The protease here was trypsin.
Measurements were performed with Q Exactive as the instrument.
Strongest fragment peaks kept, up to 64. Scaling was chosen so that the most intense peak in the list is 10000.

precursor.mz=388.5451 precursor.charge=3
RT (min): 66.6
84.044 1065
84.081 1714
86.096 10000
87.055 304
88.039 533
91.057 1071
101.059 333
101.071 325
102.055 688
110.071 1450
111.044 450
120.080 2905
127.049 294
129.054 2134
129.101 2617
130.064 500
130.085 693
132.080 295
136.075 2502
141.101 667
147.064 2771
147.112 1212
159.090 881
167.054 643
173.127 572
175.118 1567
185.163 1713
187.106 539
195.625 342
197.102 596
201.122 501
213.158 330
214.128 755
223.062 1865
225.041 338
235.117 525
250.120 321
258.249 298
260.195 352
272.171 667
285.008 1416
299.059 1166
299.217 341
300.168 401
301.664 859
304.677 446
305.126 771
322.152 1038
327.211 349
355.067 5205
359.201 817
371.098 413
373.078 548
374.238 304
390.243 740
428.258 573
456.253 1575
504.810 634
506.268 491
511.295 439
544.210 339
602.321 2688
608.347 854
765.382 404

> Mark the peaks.
* 175.118 = y1 +R
* 390.243 = y3 +SK
* 195.625 = y3^2
* 602.321 = y5 +PD
* 301.664 = y5^2
* 765.382 = y6 +Y
* 213.158 = b2 +VL
* 185.163 = a2
* 84.081 = imm(K-NH3)
* 86.096 = imm(L/I)
* 88.039 = imm(D)
* 136.075 = imm(Y)
* 159.090 = imm(W)

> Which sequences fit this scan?
VLWYPDSKR (prob. 0.99)